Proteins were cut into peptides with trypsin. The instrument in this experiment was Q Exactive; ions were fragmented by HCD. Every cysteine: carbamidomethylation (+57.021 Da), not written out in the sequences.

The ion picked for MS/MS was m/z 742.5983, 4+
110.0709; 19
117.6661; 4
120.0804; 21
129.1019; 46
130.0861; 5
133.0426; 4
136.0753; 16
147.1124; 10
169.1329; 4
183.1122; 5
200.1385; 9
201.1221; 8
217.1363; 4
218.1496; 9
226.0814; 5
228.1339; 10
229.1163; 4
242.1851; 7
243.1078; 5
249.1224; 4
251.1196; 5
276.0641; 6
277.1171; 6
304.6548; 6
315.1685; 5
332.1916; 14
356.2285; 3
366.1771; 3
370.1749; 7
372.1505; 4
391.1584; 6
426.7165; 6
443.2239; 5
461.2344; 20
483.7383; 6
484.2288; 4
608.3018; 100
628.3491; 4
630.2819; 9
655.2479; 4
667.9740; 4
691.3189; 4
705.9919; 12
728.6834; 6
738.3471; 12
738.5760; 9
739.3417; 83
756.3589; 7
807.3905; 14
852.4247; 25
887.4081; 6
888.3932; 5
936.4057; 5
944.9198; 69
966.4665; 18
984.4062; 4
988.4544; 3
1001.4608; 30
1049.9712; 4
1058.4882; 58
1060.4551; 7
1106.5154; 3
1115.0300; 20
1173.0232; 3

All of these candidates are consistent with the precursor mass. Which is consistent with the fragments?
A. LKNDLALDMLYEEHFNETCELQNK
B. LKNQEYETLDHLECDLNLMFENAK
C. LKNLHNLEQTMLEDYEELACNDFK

LKNQEYETLDHLECDLNLMFENAK (B).

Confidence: 0.99
Fragment assignments: 110.0709 imm H, 120.0804 imm F, 129.1019 y1-H2O, 130.0861 y1-NH3, 133.0426 imm C(cam), 136.0753 imm Y, 147.1124 y1, 200.1385 y2-H2O, 201.1221 y2-NH3, 218.1496 y2, 228.1339 LN internal, 229.1163 LD internal, 242.1851 b2, 243.1078 NQ internal, 249.1224 FE-CO internal, 276.0641 CD internal, 277.1171 FE internal, 304.6548 y5++, 315.1685 y3-NH3, 332.1916 y3, 356.2285 b3, 366.1771 LDH internal, 370.1749 y6++, 372.1505 NQE internal, 391.1584 FEN internal, 426.7165 y7++, 443.2239 y4-H2O, 461.2344 y4, 483.7383 y8++, 608.3018 y5, 630.2819 b15+++, 667.9740 b16+++, 705.9919 b17+++, 738.3471 prec-NH3++++, 739.3417 y6, 807.3905 b13++, 852.4247 y7, 887.4081 b14++, 936.4057 b15-NH3++, 944.9198 b15++, 966.4665 y8, 1001.4608 b16++, 1049.9712 b17-NH3++, 1058.4882 b17++, 1106.5154 b18-NH3++, 1115.0300 b18++